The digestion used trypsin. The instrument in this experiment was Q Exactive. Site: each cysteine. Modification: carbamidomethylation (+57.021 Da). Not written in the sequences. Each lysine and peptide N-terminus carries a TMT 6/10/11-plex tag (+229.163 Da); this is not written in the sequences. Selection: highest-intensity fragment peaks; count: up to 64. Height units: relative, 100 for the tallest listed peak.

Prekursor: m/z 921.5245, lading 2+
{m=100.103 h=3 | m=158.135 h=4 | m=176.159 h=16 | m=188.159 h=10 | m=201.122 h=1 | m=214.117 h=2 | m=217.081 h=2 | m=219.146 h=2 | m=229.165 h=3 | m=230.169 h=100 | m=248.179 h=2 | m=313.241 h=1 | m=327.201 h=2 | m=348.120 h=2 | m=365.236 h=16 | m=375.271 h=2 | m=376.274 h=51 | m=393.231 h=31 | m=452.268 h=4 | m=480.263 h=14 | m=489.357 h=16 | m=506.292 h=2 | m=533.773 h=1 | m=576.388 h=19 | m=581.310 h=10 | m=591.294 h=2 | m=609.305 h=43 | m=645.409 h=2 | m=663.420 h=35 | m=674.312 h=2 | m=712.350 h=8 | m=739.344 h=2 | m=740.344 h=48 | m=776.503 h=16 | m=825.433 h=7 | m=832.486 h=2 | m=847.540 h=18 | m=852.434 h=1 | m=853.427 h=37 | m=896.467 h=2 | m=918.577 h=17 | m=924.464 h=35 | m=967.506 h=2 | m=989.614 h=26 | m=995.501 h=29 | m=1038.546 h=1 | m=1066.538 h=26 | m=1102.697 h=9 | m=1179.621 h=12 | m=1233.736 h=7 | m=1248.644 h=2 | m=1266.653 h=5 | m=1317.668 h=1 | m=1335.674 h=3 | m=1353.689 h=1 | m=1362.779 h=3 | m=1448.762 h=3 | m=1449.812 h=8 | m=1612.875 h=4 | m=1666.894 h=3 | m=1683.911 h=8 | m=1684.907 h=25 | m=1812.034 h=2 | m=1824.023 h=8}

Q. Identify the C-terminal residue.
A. The residue is lysine (K).

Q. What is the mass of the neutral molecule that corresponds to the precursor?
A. 1841.034 Da, i.e. (m/z − 1.00728) × 2.

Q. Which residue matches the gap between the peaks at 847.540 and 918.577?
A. The gap amounts to 71.037; the matching residue is alanine (A) at residue mass 71.037.

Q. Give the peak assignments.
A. y1 (376.27) | y2 (489.36) | y3 (576.39) | y4 (663.42) | y5 (776.50) | y6 (847.54) | y7 (918.58) | y8 (989.61) | y9 (1102.70) | y10 (1233.74) | y11 (1362.78) | y12 (1449.81) | b1 (393.23) | b2 (480.26) | b3 (609.31) | b4 (740.34) | b5 (853.43) | b6 (924.46) | b7 (995.50) | b8 (1066.54) | b9 (1179.62) | b10 (1266.65) | b11 (1353.69) | y4-H2O (645.41) | b3-H2O (591.29) | b10-H2O (1248.64) | b11-H2O (1335.67) | b12-H2O (1448.76) | a1 (365.24) | a2 (452.27) | a3 (581.31) | a4 (712.35) | a5 (825.43) | a6 (896.47) | a7 (967.51) | a8 (1038.55) | int. IS (201.12) | int. AAA (214.12) | int. SE (217.08) | int. IAAA (327.20) | int. SEM (348.12) | tag ion (230.17)

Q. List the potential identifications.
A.
1. YSEMIAAAISSLK 0.99

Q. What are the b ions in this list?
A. b1, b2, b3, b4, b5, b6, b7, b8, b9, b10 and b11.

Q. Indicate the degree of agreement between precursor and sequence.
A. Compared with the calculated m/z (921.5260), the error amounts to -1.6 ppm.

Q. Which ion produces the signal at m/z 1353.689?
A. The ion observed at m/z 1353.689 is b11. It represents the first 11 residues (YSEMIAAAISS), charge 1+.

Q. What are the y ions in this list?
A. y1, y2, y3, y4, y5, y6, y7, y8, y9, y10, y11 and y12.